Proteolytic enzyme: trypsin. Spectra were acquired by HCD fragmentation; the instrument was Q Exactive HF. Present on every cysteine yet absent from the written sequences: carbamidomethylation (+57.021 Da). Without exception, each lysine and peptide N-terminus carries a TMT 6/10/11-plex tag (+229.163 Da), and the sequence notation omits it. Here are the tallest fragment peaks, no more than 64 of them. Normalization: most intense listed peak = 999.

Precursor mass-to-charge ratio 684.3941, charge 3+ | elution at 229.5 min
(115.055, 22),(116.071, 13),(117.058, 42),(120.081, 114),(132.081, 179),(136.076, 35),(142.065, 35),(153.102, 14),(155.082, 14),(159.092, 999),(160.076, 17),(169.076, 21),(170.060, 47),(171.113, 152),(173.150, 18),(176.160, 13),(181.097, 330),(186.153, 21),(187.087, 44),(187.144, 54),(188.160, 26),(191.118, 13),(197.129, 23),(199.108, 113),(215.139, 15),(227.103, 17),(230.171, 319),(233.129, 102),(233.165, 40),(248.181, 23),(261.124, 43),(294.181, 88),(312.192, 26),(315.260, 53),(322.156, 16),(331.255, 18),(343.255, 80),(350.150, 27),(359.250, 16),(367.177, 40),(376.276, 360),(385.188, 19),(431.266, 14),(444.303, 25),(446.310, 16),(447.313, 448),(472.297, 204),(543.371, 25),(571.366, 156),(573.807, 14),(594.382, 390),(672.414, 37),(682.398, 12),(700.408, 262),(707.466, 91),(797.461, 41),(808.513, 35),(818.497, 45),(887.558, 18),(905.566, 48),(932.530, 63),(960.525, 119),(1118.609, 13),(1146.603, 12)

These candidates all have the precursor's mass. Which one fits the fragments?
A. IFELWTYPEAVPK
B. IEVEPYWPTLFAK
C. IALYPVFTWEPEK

The answer is IEVEPYWPTLFAK, option B.

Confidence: almost certain
Annotation: 120.08 [immonium F] | 136.08 [immonium Y] | 159.09 [immonium W] | 171.11 [internal PT-CO] | 181.10 [internal PT-H2O] | 187.14 [internal TL-CO] | 197.13 [internal TL-H2O] | 199.11 [internal PT] | 215.14 [internal TL] | 227.10 [internal EP] | 230.17 [cleaved tag] | 233.13 [internal PY-CO] | 261.12 [internal PY] | 294.18 [internal PTL-H2O] | 312.19 [internal PTL] | 315.26 [a_1] | 322.16 [internal YW-CO] | 343.26 [b_1] | 350.15 [internal YW] | 359.25 [y_1-NH3] | 367.18 [internal WPT-H2O] | 376.28 [y_1] | 385.19 [internal WPT] | 444.30 [a_2] | 447.31 [y_2] | 472.30 [b_2] | 543.37 [a_3] | 571.37 [b_3] | 594.38 [y_3] | 672.41 [a_4] | 682.40 [b_4-H2O] | 700.41 [b_4] | 707.47 [y_4] | 797.46 [b_5] | 808.51 [y_5] | 887.56 [y_6-H2O] | 905.57 [y_6] | 932.53 [a_6] | 960.53 [b_6] | 1118.61 [a_7] | 1146.60 [b_7]